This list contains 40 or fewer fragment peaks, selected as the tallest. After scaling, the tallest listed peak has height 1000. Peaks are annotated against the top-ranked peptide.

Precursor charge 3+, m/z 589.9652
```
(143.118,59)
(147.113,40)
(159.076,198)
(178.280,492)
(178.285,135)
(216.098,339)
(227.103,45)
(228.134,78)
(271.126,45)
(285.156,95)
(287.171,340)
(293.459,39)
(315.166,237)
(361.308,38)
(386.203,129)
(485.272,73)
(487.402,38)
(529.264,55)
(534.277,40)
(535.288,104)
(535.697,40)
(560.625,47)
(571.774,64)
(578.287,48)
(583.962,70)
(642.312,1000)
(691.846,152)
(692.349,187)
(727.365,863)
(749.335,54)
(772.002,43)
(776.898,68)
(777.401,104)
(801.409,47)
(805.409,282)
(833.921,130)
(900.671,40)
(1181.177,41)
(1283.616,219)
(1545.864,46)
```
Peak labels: y1 +K 147.113; y4 +PQY 535.288; y8++ 529.264; y10 +PE 1283.616; y10++ 642.312; y11++ +V 691.846; y12++ +A 727.365; y13++ +V 776.898; y14++ +G 805.409; y15++ +G 833.921; b2 +TG 159.076; b3 +G 216.098; b4 +V 315.166; b5 +A 386.203; b6 +V 485.272; a4 287.171; parent-H2O+++ 583.962; int PE 227.103; int GVA 228.134; int GGVA 285.156; int PEWAHQ 749.335; y11++ M+1 692.349; y13++ M+1 777.401
Top hit: TGGVAVPEWAHQPQYK
Match confidence: almost certain, 99%
Modifications: none | Chemical formula: C81H118N22O23 | Calculated mass: 1766.8740 Da | Intensity explained: 79% | Backbone bonds with an ion: 9 of 15 | Protein: Lactate utilization protein C (lutC, O32259) | Protein's organism: Bacillus subtilis | Precursor neutral mass: 1766.874 Da | Residues whose order the peaks leave open: P7-E8, W9-Q12, P13-Y15

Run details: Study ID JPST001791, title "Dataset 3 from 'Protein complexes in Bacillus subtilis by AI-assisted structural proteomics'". Sample origin: Bacillus subtilis subsp. subtilis str. 168. The sample: strain: 168; material: cells, soluble proteome; treatment: in-cell crosslinking with DSSO; extract: crosslinked peptides enriched by cation exchange and size exclusion chromatography. Proteins were subjected to digestion with trypsin. Run on Orbitrap Fusion Lumos.